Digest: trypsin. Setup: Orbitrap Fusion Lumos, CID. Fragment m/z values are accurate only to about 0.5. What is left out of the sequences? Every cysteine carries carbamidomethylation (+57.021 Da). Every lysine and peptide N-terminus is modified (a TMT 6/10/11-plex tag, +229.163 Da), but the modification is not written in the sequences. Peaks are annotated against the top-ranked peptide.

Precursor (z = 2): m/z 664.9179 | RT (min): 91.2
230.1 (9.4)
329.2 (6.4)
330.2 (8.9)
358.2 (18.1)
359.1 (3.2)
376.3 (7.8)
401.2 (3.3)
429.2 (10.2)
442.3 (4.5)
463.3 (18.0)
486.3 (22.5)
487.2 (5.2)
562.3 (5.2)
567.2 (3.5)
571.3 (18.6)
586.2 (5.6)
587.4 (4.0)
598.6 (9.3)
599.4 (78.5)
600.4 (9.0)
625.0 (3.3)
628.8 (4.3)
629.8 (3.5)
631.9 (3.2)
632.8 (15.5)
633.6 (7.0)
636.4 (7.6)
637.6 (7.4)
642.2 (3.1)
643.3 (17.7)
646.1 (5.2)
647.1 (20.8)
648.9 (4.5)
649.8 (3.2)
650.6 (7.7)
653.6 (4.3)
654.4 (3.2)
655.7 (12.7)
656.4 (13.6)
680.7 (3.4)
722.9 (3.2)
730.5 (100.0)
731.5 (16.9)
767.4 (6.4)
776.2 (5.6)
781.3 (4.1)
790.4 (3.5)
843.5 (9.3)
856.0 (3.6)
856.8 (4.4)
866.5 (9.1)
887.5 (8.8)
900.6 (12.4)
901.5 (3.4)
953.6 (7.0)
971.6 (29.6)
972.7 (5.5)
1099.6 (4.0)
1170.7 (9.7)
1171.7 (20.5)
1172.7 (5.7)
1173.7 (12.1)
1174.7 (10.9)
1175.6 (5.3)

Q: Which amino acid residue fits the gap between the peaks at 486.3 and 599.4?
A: Subtraction gives 113.1, which matches the residue mass of leucine or isoleucine (L/I) (113.1).

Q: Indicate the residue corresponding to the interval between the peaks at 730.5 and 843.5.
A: The gap equals 113.0 and corresponds to leucine or isoleucine (L/I), which has a residue mass of 113.1.

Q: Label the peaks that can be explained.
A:
mz,ion
330.2,a1
358.2,b1
359.1,b1 isotope
376.3,y1
401.2,a2
429.2,b2
463.3,y2
486.3,b3
487.2,b3 isotope
562.3,y3
571.3,a4
599.4,b4
600.4,b4 isotope
730.5,y5
731.5,y5 isotope
767.4,b6
843.5,y6
866.5,b7
900.6,y7
901.5,y7 isotope
971.6,y8
972.7,y8 isotope

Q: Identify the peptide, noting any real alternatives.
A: QAGLPAVSK (prob. 0.99)